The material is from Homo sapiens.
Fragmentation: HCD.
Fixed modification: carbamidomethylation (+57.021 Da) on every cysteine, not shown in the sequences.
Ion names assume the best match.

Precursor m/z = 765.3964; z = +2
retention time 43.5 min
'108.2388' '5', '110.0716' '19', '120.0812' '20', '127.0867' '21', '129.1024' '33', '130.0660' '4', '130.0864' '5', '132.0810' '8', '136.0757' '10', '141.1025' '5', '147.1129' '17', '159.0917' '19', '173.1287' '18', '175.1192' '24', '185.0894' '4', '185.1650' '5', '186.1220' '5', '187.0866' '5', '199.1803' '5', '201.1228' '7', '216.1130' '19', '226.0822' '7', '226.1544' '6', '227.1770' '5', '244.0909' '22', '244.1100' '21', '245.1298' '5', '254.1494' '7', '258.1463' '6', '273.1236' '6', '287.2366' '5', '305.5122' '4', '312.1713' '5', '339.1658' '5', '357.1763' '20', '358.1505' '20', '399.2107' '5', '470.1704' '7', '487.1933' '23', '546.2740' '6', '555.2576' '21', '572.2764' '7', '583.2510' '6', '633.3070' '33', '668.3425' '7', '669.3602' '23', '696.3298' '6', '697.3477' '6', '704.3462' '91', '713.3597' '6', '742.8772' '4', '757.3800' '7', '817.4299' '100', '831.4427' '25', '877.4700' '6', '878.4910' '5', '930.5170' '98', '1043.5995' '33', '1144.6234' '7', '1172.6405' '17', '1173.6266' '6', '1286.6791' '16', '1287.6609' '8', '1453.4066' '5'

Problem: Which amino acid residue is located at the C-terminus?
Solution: Arginine (R).

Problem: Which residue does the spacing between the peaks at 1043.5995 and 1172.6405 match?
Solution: Peak-to-peak difference 129.0410; matches glutamate (E), residue mass 129.0426.

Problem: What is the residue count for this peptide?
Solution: Length: 13 residues.

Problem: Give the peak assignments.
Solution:
* 175.1192 = y1 +R
* 399.2107 = y3 +SH
* 546.2740 = y4 +F
* 633.3070 = y5 +S
* 704.3462 = y6 +A
* 817.4299 = y7 +I
* 930.5170 = y8 +L
* 1043.5995 = y9 +L
* 1172.6405 = y10 +E
* 1286.6791 = y11 +N
* 244.1100 = b2 +GW
* 358.1505 = b3 +N
* 487.1933 = b4 +E
* 713.3597 = b6 +LL
* 470.1704 = b4-NH3
* 583.2510 = b5-NH3
* 696.3298 = b6-NH3
* 216.1130 = a2
* 199.1803 = internal LL-CO
* 226.0822 = internal NE-H2O
* 227.1770 = internal LL
* 244.0909 = internal NE
* 339.1658 = internal NEL-H2O
* 357.1763 = internal NEL
* 110.0716 = imm. H
* 120.0812 = imm. F
* 159.0917 = imm. W

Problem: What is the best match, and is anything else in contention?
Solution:
* GWNELLIASFSHR [confident, 99%]

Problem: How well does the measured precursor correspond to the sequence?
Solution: Computed m/z 765.3966, giving -0.3 ppm error.

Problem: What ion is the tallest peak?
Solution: The signal at m/z 817.4299 corresponds to y7, namely the last 7 residues (IASFSHR), charge 1+.

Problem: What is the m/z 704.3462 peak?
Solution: The peak at m/z 704.3462 comes from y6, that is, the last 6 residues (ASFSHR), charge 1+.